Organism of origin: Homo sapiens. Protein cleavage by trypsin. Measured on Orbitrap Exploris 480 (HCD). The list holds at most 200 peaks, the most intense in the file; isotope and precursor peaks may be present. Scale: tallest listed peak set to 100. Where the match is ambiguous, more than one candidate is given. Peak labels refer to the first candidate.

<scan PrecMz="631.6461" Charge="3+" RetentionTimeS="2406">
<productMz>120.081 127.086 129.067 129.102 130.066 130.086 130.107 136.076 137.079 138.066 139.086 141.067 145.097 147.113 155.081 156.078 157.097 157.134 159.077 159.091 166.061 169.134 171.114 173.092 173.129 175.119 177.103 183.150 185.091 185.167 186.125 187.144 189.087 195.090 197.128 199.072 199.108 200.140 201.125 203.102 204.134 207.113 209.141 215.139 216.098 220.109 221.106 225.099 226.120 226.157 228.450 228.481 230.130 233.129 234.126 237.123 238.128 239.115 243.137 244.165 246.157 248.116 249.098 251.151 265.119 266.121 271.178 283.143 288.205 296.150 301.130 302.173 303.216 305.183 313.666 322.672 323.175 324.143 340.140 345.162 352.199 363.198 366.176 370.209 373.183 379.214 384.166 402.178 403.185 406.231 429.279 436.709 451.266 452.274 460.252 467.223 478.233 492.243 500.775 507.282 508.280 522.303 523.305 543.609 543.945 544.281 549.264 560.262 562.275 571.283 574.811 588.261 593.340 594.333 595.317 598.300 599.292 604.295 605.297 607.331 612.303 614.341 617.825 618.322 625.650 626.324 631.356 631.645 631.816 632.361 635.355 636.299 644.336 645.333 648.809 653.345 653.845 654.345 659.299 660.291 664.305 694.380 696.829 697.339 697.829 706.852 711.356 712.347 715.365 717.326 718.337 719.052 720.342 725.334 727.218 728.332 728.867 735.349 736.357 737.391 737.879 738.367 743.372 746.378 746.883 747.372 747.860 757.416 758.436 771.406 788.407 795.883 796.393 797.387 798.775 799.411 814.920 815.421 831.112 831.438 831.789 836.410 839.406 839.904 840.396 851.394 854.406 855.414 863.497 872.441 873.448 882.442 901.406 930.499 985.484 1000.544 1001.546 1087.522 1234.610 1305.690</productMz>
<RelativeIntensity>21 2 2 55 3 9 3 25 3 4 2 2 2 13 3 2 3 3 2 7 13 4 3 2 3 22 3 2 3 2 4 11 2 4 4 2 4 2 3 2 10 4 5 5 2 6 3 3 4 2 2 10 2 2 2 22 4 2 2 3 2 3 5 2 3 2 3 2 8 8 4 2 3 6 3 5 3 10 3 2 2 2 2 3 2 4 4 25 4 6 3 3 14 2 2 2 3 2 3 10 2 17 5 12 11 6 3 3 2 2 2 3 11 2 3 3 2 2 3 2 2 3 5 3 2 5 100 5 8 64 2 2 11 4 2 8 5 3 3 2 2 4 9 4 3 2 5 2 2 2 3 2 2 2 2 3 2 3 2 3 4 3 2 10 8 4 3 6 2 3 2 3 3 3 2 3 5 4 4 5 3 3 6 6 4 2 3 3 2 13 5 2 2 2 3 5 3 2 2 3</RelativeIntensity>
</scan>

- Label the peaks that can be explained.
  120.081 -> immonium F | 129.102 -> y1-H2O | 130.086 -> y1-NH3 | 130.107 -> y1-H2O M+1 | 136.076 -> immonium Y | 137.079 -> immonium Y M+1 | 141.067 -> AS-H2O internal | 147.113 -> y1 | 159.077 -> AS internal | 159.091 -> immonium W | 185.091 -> TT-H2O internal | 186.125 -> y2-H2O | 203.102 -> TT internal | 204.134 -> y2 | 221.106 -> HT-H2O internal | 237.123 -> a2 | 238.128 -> a2 M+1 | 239.115 -> HT internal | 251.151 -> IH internal | 265.119 -> b2 | 296.150 -> HW-CO internal | 301.130 -> YH internal | 305.183 -> y3 | 313.666 -> y6-H2O++ | 322.672 -> y6++ | 323.175 -> y6++ M+1 | 324.143 -> HW internal | 352.199 -> IHT internal | 366.176 -> DIH internal | 370.209 -> y7-H2O++ | 379.214 -> y7++ | 384.166 -> b3-H2O | 402.178 -> b3 | 403.185 -> b3 M+1 | 406.231 -> y4 | 467.223 -> DIHT internal | 478.233 -> SFKD internal | 500.775 -> y9++ | 507.282 -> y5 | 508.280 -> y5 M+1 | 543.609 -> y14+++ | 543.945 -> y14+++ M+1 | 544.281 -> y14+++ M+2 | 560.262 -> a4 | 588.261 -> b4 | 617.825 -> y11++ | 618.322 -> y11++ M+1 | 625.650 -> prec-H2O+++ | 626.324 -> y6-H2O | 631.645 -> prec+++ | 644.336 -> y6 | 653.345 -> y12++ | 653.845 -> y12++ M+1 | 654.345 -> y12++ M+2 | 659.299 -> b5 | 735.349 -> b12-H2O++ | 737.879 -> y13-NH3++ | 746.378 -> y13++ | 746.883 -> y13++ M+1 | 757.416 -> y7 | 814.920 -> y14++ | 815.421 -> y14++ M+1 | 836.410 -> b14-H2O++ | 872.441 -> y8 | 873.448 -> y8 M+1 | 1000.544 -> y9 | 1001.546 -> y9 M+1 | 1305.690 -> y12

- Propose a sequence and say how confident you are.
  TYHWASFKDIHTTTGK (firm, 99%)